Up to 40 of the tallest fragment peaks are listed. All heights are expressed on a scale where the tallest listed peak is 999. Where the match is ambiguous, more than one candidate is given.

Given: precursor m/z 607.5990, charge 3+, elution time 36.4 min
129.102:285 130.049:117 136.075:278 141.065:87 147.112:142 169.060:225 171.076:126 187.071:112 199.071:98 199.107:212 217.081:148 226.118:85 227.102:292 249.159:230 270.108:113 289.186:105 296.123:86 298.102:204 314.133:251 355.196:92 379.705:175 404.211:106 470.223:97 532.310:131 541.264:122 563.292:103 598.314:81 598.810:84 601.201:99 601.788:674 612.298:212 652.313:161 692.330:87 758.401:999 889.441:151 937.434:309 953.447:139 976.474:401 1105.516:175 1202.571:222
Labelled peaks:
* 147.112 = y1+
* 289.186 = y3+
* 404.211 = y4+
* 532.310 = y5+
* 758.401 = y7+
* 379.705 = y7++
* 889.441 = y8+
* 976.474 = y9+
* 1105.516 = y10+
* 1202.571 = y11+
* 601.788 = y11++
* 652.313 = y12++
* 187.071 = b2+
* 129.102 = y1-H2O+
* 169.060 = b2-H2O+
* 298.102 = b3-H2O+
* 199.071 = internal ES-H2O
* 199.107 = internal TP
* 217.081 = internal ES
* 227.102 = internal PE
* 296.123 = internal DTP-H2O
* 314.133 = internal DTP
* 355.196 = internal PEK
* 470.223 = internal PEKD
* 541.264 = internal PEKDA
* 612.298 = internal PEKDAA
Match: EGESDTPESMPEKDAAK, probability 0.99
Formula: C73H117N19O33S; Calculated mass: 1819.7782 Da; Taxon: Mytilus edulis; Observed mass: 1819.775 Da

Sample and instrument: The sample analysed here came from Mytilus edulis. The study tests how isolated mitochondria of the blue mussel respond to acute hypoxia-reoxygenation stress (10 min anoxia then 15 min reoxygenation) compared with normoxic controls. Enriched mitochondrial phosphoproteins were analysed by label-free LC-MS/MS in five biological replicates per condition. Digestion: trypsin. Mass spectrometer: Q Exactive.